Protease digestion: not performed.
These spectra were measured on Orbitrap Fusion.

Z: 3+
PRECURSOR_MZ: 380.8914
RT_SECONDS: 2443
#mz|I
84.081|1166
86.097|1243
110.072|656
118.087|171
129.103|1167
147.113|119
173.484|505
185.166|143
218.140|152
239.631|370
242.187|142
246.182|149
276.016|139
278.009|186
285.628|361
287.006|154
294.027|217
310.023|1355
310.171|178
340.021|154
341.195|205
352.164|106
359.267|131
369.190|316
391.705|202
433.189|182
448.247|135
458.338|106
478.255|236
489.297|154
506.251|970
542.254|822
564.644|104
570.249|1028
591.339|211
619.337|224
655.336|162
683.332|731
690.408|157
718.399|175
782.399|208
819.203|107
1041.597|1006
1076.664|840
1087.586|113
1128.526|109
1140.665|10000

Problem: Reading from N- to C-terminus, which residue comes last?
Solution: V (valine).

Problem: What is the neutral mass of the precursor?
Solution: It is 1139.652 Da, since (m/z − 1.00728) × 3 gives that value.

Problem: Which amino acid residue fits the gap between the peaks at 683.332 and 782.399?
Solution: The gap is 99.067, which matches valine (V), residue mass 99.068.

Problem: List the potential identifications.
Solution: RM[+15.9949]EHLVLKV
Match confidence: 0.99

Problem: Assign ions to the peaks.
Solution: 1140.665 [prec] | 86.097 [imm. L/I] | 84.081 [imm. K-NH3] | 570.249 [b4] | 506.251 [b4-CH4SO] | 542.254 [a4] | 683.332 [b5] | 110.072 [imm. H] | 285.628 [b4 2+] | 369.190 [b3-CH4SO] | 619.337 [b5-CH4SO] | 782.399 [b6] | 391.705 [b6 2+] | 433.189 [b3] | 718.399 [b6-CH4SO] | 118.087 [y1] | 655.336 [a5] | 246.182 [y2] | 448.247 [b7 2+] | 359.267 [y3] | 458.338 [y4]

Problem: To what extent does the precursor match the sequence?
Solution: +3.4 ppm, based on a calculated m/z of 380.8901.

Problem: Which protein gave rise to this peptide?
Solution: Cyclin-A2 (CCNA2, P20248), residues 293 to 301.